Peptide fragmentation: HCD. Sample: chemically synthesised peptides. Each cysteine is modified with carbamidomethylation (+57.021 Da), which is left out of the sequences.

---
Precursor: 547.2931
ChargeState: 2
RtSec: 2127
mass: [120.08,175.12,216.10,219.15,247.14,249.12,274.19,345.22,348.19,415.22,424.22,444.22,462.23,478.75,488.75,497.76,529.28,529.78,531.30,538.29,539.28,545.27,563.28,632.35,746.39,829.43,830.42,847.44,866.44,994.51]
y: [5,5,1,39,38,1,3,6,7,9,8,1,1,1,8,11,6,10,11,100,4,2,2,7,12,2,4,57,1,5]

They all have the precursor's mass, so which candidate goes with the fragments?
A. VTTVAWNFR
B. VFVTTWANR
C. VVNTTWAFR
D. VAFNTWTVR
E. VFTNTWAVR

Answer: E
The b and y ion matches total 3 for A, 6 for B, 3 for C, 5 for D and 14 for E.

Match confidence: 99%
Matched peaks: 120.08: imm. F; 175.12: y1+; 216.10: int. TN; 219.15: a2+; 247.14: b2+; 249.12: int. FT; 274.19: y2+; 345.22: y3+; 348.19: b3+; 415.22: y7-H2O++; 424.22: y7++; 444.22: b4-H2O+; 462.23: b4+; 488.75: y8-H2O++; 497.76: y8++; 531.30: y4+; 538.29: precursor-H2O++; 545.27: b5-H2O+; 563.28: b5+; 632.35: y5+; 746.39: y6+; 829.43: y7-H2O+; 830.42: y7-NH3+; 847.44: y7+; 994.51: y8+